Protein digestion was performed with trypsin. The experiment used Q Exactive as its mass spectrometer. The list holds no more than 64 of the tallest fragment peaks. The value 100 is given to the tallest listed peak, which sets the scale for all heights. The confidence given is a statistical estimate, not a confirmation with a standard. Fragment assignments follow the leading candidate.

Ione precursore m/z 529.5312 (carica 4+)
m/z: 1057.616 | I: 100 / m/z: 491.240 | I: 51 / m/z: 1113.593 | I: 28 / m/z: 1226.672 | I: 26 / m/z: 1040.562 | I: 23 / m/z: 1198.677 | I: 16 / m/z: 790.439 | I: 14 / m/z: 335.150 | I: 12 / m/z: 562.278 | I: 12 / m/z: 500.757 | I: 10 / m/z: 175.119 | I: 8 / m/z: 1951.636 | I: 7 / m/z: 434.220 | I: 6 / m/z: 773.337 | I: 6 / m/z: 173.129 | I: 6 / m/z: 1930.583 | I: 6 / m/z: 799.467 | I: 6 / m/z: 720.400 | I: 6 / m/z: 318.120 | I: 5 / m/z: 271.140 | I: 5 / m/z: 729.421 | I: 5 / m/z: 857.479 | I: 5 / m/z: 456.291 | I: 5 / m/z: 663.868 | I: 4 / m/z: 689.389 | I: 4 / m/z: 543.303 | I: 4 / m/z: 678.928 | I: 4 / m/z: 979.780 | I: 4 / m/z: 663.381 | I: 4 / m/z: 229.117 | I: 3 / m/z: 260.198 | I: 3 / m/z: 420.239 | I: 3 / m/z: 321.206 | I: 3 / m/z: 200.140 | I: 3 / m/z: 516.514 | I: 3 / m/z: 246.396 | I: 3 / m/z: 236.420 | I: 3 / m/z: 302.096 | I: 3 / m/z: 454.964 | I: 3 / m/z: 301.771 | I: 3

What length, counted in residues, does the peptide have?
19 residues in total.

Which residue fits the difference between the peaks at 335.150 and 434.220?
The residue mass of valine (V) is 99.068, which matches the gap of 99.070.

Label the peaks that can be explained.
m/z 175.119: y1
m/z 335.150: y2
m/z 434.220: y3
m/z 491.240: y4
m/z 562.278: y5
m/z 200.140: b2
m/z 500.757: b9++
m/z 1113.593: b10
m/z 1226.672: b11
m/z 663.381: b12++
m/z 720.400: b13++
m/z 318.120: y2-NH3
m/z 773.337: y7-NH3
m/z 1198.677: a11
m/z 229.117: int(ID)

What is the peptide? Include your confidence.
#1 AKETEGRIDILVNNAGVC[+57.0215]R - very strong

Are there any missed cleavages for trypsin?
Uncut after K2 and R7; total 2.